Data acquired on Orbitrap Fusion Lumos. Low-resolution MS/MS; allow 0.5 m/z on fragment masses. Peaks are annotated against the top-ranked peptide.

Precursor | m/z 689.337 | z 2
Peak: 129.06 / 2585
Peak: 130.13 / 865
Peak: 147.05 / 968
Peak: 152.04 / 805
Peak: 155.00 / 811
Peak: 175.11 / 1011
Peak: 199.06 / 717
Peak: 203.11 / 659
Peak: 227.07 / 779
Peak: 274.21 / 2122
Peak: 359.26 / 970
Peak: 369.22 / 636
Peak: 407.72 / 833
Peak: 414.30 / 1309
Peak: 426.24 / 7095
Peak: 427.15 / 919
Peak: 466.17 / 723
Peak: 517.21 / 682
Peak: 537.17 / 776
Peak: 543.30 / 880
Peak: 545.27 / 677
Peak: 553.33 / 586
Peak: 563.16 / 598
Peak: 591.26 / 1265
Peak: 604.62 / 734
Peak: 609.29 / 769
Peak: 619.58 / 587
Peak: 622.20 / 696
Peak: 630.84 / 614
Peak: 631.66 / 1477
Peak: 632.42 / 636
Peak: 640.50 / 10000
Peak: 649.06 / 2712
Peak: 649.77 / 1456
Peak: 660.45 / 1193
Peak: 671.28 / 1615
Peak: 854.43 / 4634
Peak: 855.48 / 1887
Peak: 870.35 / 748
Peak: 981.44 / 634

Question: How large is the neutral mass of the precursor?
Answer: 1376.659 Da, where the mass equals 2 times (m/z − 1.00728).

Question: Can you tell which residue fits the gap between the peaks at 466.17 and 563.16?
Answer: A difference of 96.99 is observed; it matches proline (P), residue mass 97.05.

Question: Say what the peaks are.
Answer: [(129.06, "a1"), (175.11, "y1"), (359.26, "b7-H3PO4^2"), (369.22, "y3"), (407.72, "b8-H3PO4^2"), (426.24, "b4-H3PO4"), (427.15, "b4-H3PO4 isotope"), (466.17, "y4"), (545.27, "y5-H2O"), (553.33, "b11-H3PO4^2"), (563.16, "y5"), (640.50, "precursor-H3PO4^2"), (660.45, "y6"), (854.43, "y8"), (855.48, "y8 isotope"), (981.44, "a9")]

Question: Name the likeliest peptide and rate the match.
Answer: REGT(+79.97)PPPPPPPR 99%

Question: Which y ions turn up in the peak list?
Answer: y1, y3, y4, y5, y6 and y8.

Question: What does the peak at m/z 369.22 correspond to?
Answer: The peak at m/z 369.22 comes from y3, that is, the last 3 residues (PPR), charge 1+.